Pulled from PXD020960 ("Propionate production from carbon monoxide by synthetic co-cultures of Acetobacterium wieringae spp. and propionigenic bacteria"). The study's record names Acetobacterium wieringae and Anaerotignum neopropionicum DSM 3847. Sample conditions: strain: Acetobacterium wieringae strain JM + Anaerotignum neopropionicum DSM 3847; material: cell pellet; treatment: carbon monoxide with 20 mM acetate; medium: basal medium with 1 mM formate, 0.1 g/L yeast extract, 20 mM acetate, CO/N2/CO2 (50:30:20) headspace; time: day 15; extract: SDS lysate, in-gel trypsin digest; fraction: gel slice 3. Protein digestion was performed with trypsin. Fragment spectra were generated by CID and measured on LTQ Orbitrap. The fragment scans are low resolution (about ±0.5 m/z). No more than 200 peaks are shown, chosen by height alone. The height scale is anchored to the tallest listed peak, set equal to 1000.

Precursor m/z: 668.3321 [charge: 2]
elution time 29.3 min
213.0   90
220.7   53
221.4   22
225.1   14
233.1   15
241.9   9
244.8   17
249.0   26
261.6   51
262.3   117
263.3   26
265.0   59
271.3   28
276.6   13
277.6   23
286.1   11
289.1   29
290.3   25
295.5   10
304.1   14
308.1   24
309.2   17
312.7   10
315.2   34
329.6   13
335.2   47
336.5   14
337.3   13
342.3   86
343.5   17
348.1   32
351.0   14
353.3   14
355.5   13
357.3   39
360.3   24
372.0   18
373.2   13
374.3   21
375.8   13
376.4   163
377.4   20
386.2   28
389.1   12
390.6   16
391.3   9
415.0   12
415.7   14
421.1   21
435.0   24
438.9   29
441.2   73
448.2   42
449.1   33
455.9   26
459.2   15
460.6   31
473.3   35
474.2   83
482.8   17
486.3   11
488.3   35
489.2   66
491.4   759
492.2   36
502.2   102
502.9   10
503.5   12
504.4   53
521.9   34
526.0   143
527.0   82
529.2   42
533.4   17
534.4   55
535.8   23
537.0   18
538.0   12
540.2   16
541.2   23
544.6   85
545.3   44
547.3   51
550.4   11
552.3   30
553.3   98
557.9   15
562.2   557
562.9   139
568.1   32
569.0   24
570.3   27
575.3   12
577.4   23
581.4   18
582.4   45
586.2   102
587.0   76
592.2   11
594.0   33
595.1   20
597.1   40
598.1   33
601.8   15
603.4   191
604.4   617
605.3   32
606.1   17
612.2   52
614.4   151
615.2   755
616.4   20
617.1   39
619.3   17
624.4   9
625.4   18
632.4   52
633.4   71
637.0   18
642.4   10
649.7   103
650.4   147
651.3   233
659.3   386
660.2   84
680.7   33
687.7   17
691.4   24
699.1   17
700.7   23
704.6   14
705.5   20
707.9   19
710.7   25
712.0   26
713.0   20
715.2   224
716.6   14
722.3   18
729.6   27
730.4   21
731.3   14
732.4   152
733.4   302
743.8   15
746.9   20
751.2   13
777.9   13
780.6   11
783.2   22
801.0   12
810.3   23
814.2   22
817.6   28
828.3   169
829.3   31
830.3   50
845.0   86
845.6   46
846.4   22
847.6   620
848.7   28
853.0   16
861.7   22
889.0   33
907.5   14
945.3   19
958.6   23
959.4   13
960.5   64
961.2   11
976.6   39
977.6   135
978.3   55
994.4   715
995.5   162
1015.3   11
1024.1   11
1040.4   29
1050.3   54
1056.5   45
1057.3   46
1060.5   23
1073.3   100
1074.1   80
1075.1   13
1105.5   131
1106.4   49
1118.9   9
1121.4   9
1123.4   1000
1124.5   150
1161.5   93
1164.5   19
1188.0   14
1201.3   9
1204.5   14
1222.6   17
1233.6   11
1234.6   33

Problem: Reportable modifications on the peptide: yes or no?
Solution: Modifications to report: none.

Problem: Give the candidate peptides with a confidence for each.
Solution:
* LVEFNEIDNSR | 0.99

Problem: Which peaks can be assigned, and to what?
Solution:
262.3,y2
342.3,b3
376.4,y3
377.4,y3 iso1
473.3,y4-18
474.2,y4-17
489.2,b4
491.4,y4
492.2,y4 iso1
562.2,y9(2+)
586.2,b5-17 or y5-18
603.4,b5
604.4,y5
605.3,y5 iso1
659.3,p-18(2+)
732.4,b6
733.4,y6
828.3,b7-17
829.3,b7-17 iso1
845.6,b7
846.4,b7 iso1
847.6,y7
848.7,y7 iso1
960.5,b8
977.6,y8-17
994.4,y8
995.5,y8 iso1
1056.5,b9-18
1105.5,y9-18
1106.4,y9-18 iso1
1123.4,y9
1124.5,y9 iso1
1161.5,b10

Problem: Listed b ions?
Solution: b3, b4, b5, b6, b7, b8 and b10.

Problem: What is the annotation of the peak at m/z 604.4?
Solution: Peak m/z 604.4 -> y5: the last 5 residues (IDNSR), charge 1+.

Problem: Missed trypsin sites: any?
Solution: Missed sites: 0.

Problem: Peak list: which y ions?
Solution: y2, y3, y4, y5, y6, y7, y8 and y9.